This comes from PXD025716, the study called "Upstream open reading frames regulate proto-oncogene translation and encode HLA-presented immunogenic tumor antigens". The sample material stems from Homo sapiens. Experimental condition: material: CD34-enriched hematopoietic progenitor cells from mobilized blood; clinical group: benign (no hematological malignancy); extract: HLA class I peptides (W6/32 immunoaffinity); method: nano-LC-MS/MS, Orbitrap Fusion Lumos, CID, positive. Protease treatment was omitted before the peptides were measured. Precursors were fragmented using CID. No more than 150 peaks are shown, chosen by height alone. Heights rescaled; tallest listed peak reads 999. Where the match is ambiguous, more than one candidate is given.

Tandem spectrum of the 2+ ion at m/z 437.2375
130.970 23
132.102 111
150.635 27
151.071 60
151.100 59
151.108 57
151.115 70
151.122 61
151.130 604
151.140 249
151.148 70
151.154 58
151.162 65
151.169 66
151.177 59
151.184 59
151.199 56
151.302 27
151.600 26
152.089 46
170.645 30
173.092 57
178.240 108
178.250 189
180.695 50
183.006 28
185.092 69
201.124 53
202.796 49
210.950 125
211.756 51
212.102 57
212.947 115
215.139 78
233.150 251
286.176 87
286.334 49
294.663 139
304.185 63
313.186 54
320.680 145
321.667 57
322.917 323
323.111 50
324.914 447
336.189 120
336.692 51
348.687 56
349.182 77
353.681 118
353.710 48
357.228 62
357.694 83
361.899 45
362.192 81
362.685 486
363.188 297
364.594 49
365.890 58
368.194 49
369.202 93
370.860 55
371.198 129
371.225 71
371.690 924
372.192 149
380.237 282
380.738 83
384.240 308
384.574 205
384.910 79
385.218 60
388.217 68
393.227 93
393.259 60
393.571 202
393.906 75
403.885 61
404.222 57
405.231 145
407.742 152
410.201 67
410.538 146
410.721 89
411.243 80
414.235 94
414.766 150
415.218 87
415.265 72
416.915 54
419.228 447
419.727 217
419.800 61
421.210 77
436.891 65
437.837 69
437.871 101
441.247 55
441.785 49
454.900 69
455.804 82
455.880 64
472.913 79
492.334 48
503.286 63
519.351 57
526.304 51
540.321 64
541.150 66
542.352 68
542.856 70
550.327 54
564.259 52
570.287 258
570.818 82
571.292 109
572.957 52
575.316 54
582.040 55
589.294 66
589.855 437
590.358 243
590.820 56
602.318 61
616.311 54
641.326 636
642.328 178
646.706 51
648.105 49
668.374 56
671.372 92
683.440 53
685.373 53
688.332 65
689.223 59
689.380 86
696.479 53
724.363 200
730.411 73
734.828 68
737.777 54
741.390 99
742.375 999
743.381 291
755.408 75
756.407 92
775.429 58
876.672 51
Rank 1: SPKGAEATL
ID confidence: secure, 99%
PTMs: none; Elemental formula: C37H64N10O14; Theoretical neutral mass: 872.4603 Da; Error: +0.1 ppm; Intensity explained: 33%; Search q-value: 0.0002
Assignments: b8 = 742.375, b8²⁺ = 371.690, b7 = 641.326, b8-H2O²⁺ = 362.685, b8-H2O²⁺+i = 363.188, b8+i = 743.381, b6 = 570.287, y2 = 233.150, b8-H2O = 724.363, b7+i = 642.328, b8²⁺+i = 372.192, y7-H2O²⁺ = 336.189, y1 = 132.102, b6+i = 571.292, y7-H2O = 671.372, y4-H2O = 415.218, y3-H2O = 286.176, y7 = 689.380, y2-H2O = 215.139, b2 = 185.092, y3 = 304.185, b5 = 441.247, b3 = 313.186, y7-H2O²⁺+i = 336.692